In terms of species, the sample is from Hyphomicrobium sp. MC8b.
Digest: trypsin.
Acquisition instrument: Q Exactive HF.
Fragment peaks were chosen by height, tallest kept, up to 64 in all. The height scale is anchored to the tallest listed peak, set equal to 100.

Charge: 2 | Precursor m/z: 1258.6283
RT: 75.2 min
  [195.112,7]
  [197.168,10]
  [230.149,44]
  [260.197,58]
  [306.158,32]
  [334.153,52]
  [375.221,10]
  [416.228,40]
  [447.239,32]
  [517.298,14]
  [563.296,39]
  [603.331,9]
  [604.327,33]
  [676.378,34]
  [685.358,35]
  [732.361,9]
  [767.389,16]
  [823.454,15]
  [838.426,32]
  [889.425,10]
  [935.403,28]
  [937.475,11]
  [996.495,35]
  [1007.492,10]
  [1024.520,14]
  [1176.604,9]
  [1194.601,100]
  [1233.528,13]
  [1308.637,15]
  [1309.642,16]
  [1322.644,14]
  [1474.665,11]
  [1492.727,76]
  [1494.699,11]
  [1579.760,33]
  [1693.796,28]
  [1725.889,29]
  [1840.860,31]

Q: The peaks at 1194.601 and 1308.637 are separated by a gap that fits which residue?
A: Here the gap is 114.036, a match for asparagine (N) with its residue mass of 114.043.

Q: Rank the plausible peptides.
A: TKWFIFNSPSNPTGTAYSAADLK
Certainty: 99%

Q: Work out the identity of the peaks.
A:
y2	260.197
y3	375.221
y5	517.298
y6	604.327
y7	767.389
y8	838.426
y10	996.495
y12	1194.601
y13	1308.637
y15	1492.727
y16	1579.760
y17	1693.796
y18	1840.860
b2	230.149
b3	416.228
b4	563.296
b5	676.378
b6	823.454
b8	1024.520
b11	1322.644
b8-NH3	1007.492
WF-CO internal	306.158
WF internal	334.153
WFI internal	447.239
y13+i	1309.642

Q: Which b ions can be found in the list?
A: b2, b3, b4, b5, b6, b8 and b11.

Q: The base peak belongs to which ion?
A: Peak m/z 1194.601 -> y12: the last 12 residues (PTGTAYSAADLK), charge 1+.

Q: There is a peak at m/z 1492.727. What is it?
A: That's y15 at m/z 1492.727, in other words the last 15 residues (PSNPTGTAYSAADLK), charge 1+.

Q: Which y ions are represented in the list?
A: y2, y3, y5, y6, y7, y8, y10, y12, y13, y15, y16, y17 and y18.